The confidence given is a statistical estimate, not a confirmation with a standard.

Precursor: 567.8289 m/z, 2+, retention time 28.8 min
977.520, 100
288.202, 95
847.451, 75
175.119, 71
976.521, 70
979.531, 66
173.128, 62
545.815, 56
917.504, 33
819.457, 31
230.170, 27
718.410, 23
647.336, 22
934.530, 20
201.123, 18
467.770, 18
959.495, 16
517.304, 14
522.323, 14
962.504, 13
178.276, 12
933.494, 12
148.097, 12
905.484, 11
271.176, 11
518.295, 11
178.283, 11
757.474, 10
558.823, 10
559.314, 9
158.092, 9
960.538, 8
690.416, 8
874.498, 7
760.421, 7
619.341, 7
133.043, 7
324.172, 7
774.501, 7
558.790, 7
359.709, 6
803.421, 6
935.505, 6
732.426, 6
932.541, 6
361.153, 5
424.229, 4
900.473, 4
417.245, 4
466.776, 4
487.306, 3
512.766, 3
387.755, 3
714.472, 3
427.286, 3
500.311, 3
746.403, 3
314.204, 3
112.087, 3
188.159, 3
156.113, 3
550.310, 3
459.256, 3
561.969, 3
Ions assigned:
175.119 → y1
288.202 → y2
417.245 → y3
774.501 → y4
387.755 → y4 2+
934.530 → y5
467.770 → y5 2+
517.304 → y6 2+
201.123 → b2
361.153 → b3
718.410 → b4
359.709 → b4 2+
847.451 → b5
424.229 → b5 2+
960.538 → b6
158.092 → y1-NH3
271.176 → y2-NH3
757.474 → y4-NH3
917.504 → y5-NH3
459.256 → y5-NH3 2+
173.128 → a2
690.416 → a4
819.457 → a5
932.541 → a6
558.823 → parent-H2O 2+
559.314 → parent-NH3 2+
487.306 → K(tmt)E internal
518.295 → C(cam)K(tmt) internal
647.336 → C(cam)K(tmt)E internal
746.403 → VC(cam)K(tmt)E internal
760.421 → C(cam)K(tmt)EI internal
112.087 → imm. R-NH3
133.043 → imm. C(cam)
230.170 → intact tag
Likeliest peptide: TVC(cam)K(tmt)EIR
Est. probability: 99%
Could also be: none close
Mods: carbamidomethylation on C3 and a TMT 6/10/11-plex tag on K4
Mass error: +0.2 ppm
Explained intensity: 58%
Bonds covered: 6 of 6
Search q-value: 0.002
Measured neutral mass: 1133.643 Da
Order not shown by the fragments: none

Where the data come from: The study's record names Canis lupus familiaris and Angiostrongylus vasorum. Proteins were digested with trypsin. Spectra from Orbitrap Fusion Lumos, fragmentation method HCD.